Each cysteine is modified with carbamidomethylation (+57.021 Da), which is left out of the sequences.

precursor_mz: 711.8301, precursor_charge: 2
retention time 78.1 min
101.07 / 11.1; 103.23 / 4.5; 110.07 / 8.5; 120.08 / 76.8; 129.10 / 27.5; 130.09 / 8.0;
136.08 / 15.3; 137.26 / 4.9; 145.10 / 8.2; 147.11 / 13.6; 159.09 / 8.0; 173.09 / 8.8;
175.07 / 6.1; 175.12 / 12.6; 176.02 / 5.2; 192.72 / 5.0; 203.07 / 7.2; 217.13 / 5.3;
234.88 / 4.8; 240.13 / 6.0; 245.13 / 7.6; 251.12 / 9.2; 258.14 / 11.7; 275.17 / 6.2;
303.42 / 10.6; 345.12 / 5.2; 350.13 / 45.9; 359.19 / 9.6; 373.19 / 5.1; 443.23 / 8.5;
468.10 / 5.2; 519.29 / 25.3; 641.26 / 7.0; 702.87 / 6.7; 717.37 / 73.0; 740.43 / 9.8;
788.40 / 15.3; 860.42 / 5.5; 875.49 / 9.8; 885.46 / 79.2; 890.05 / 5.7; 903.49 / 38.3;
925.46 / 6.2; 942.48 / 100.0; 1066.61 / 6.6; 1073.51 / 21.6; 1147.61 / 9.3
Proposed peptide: SDFMGPAPMSQVR (firm, 99%)
Modified residues: none | Theoretical neutral mass: 1421.6432 Da | Explained intensity: 60% | Cleavages seen: 7 of 12 | Protein match: succinate dehydrogenase (sdhB, A0ABM5LZN8) | Location: 172-184 | Species: Bacillus atrophaeus | Precursor neutral mass: 1421.646 Da
Annotated peaks:
- imm Q, 101.07
- imm F, 120.08
- a2, 175.07
- y1, 175.12
- b2, 203.07
- b3, 350.13
- y6^2, 359.19
- y8^2, 443.23
- y6, 717.37
- y7, 788.40
- y8, 885.46
- y9-17, 925.46
- y9, 942.48
- y10, 1073.51
Looks chimeric with: LREVELYPFQK (2+), giving y1 147.11, y2 275.17, y4 519.29, b6 740.43, b7 903.49, b9 1147.61

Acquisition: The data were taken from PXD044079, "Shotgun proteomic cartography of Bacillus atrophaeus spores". Sample from Bacillus atrophaeus ATCC 9372. Conditions of this sample: strain: ATCC 9372; material: spores; extract: SDS-PAGE single band, trypsin digest. Digestion enzyme: trypsin. Measured on Q Exactive HF.